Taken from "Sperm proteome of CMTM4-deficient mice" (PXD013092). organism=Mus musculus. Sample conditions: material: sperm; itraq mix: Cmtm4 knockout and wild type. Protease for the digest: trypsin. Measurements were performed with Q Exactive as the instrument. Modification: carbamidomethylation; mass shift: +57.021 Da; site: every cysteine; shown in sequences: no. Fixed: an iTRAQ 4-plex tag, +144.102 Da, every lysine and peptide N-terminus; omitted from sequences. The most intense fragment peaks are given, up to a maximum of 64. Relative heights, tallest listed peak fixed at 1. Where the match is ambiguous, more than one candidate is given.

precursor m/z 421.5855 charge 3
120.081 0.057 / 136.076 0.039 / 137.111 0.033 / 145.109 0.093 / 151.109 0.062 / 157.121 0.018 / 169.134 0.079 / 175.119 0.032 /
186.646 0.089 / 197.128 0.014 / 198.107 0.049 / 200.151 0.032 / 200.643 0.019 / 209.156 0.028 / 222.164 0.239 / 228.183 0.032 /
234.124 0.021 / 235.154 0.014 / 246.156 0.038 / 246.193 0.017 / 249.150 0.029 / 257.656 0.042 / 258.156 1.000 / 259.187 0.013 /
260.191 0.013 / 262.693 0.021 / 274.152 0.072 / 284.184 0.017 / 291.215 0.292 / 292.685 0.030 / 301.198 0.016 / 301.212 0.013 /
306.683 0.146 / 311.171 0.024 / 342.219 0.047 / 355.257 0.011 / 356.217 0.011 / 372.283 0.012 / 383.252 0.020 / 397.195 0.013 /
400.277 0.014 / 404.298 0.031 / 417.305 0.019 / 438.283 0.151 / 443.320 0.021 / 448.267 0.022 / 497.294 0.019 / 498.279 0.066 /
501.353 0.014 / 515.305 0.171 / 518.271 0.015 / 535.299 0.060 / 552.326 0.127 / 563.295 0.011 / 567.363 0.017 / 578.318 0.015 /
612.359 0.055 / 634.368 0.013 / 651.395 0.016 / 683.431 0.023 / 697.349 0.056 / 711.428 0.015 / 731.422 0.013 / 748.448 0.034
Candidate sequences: {"RVDPVNFK": "confident, 99%"}
Modifications: only the fixed ones | Formula: C52[13C]6H95N15[15N]2O14 | Monoisotopic mass: 1261.7386 Da | Bonds covered: 7 of 7 | Neutral mass: 1261.735 Da
Peak labels: 120.081 is immonium F | 145.109 is whole tag | 151.109 is b1^2+ | 169.134 is PV-CO internal | 197.128 is PV internal | 200.643 is b2^2+ | 249.150 is b3-H2O^2+ | 258.156 is b3^2+ | 291.215 is y1 | 301.212 is b1 | 306.683 is b4^2+ | 311.171 is PVN internal | 356.217 is b5^2+ | 372.283 is a2 | 383.252 is b2-NH3 | 400.277 is b2 | 438.283 is y2 | 497.294 is b3-H2O | 498.279 is b3-NH3 | 515.305 is b3 | 535.299 is y3-NH3 | 552.326 is y3 | 612.359 is b4 | 634.368 is y4-NH3 | 651.395 is y4 | 683.431 is a5 | 711.428 is b5 | 731.422 is y5-NH3 | 748.448 is y5